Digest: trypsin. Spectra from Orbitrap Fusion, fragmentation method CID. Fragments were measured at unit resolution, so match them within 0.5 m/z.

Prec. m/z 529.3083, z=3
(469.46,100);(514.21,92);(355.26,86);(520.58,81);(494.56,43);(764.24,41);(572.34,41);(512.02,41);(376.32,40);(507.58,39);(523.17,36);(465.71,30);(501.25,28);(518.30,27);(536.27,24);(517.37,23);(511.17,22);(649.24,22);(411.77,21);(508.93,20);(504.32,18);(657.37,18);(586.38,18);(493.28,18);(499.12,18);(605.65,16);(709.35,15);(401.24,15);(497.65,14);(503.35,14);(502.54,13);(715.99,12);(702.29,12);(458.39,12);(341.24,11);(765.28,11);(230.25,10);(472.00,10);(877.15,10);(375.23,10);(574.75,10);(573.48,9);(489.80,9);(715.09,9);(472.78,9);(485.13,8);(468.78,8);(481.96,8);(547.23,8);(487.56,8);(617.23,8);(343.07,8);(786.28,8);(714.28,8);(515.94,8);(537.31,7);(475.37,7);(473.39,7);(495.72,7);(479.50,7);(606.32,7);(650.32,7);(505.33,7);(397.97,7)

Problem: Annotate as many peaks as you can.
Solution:
376.32  y1
536.27  y2
649.24  y3
764.24  y4
507.58  y6^2
572.34  b4
709.35  b5
355.26  b5^2
411.77  b6^2
469.46  b7^2
605.65  b9^2
518.30  y2-H2O
537.31  y2 13C
573.48  b4 13C
650.32  y3 13C
765.28  y4 13C

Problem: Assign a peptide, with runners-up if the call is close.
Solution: [TMT6plex]-SAALHIDLC[Carbamidomethyl]K[TMT6plex] [95%]

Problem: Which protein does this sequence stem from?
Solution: Integrator complex subunit 4 (INTS4, Q96HW7), residues 36 to 45.

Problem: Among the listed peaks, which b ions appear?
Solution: b4, b5, b6, b7 and b9.